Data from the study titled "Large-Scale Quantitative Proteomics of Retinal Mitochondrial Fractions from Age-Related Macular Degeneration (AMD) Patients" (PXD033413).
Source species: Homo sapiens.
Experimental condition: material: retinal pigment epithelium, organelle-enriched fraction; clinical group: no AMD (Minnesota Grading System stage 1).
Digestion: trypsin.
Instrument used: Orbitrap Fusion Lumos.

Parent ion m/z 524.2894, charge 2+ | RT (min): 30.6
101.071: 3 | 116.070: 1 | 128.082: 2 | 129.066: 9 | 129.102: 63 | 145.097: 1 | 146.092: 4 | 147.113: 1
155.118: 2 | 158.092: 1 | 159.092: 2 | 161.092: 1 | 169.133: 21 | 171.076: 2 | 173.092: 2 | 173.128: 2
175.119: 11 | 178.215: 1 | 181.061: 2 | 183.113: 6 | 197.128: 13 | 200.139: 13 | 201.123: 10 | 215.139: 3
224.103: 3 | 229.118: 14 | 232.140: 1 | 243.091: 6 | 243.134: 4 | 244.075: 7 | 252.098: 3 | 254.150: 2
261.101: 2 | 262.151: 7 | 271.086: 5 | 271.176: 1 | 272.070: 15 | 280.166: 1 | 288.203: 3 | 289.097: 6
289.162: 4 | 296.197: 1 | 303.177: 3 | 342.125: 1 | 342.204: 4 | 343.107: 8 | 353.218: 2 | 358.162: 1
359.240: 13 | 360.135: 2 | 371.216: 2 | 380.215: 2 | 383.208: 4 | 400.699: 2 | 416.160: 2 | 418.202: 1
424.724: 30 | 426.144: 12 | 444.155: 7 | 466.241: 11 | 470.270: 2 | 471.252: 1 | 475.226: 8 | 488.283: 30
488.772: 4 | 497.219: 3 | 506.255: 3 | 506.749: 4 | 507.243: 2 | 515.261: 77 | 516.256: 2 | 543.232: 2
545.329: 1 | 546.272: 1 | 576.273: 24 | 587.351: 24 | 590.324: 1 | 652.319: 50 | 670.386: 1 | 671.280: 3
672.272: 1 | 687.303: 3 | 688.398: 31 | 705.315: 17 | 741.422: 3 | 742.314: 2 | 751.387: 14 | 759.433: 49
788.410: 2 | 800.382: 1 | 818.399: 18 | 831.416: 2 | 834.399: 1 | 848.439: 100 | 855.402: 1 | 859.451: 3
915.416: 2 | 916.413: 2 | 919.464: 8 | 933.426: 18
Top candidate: AKPVWYAGR - confident
PTMs: none | Chemical formula: C50H74N14O11 | Monoisotopic mass: 1046.5661 Da | Mass error: -1.8 ppm | Matched intensity: 28% | Bonds covered: 8 of 8 | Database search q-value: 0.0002 | Species: Homo sapiens | Precursor neutral mass: 1046.564 Da | Residues the ladder does not order: none
Assigned peaks:
mz,ion
175.119,y1
232.140,y2
303.177,y3
466.241,y4
652.319,y5
751.387,y6
848.439,y7
424.724,y7++
488.772,y8++
200.139,b2
158.092,y1-NH3
831.416,y7-NH3
183.113,b2-NH3
280.166,b3-NH3
383.208,int. PVW
546.272,int. PVWY
159.092,imm. W
Likely interfering peptide: IDLETGENR, 2+, precursor 523.76. Ions: b2 229.118, y2 289.162, b3 342.204, y3 418.202, y4 475.226, y5 576.273, y6 705.315, y7 818.399, y8 933.426